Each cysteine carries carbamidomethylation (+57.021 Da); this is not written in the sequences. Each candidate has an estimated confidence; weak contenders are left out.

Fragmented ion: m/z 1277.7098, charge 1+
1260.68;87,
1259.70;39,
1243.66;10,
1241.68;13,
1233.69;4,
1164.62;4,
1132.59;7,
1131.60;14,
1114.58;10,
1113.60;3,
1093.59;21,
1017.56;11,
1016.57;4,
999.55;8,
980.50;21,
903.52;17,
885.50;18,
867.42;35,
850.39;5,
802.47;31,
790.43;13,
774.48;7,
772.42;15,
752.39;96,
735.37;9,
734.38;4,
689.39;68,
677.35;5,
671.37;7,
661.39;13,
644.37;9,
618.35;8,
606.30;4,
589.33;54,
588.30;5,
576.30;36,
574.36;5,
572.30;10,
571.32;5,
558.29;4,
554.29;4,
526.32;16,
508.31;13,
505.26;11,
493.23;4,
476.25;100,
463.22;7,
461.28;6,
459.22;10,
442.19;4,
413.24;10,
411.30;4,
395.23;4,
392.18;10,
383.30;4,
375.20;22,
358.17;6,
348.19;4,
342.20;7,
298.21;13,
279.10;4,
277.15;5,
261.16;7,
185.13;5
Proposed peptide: LALDLEIATYR, leaning, 75% / LALDIEIATYR, doubtful, 25%
The sequence fits with Ile and with Leu.
Neutral mass: 1276.703 Da
Interpreted peaks under the best match: y6 752.39; precursor-NH3 1260.68; precursor-H2O 1259.70; y8 980.50; y9 1093.59; b5 526.32; b3 298.21; b5-H2O 508.31; b4 413.24; y6-NH3 735.37; int. LDL 342.20; b2 185.13; y6-H2O 734.38; y10 1164.62

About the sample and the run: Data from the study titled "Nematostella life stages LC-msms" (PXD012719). Sample: Nematostella vectensis. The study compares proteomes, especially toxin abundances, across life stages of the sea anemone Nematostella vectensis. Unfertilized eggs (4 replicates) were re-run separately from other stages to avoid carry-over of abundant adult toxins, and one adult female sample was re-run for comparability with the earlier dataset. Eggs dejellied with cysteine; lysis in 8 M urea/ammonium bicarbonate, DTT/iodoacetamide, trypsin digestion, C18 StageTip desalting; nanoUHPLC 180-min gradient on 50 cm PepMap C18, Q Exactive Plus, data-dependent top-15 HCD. Cleaved with trypsin. Fragment peaks have been charge-reduced to 1+ wherever their charge could be determined.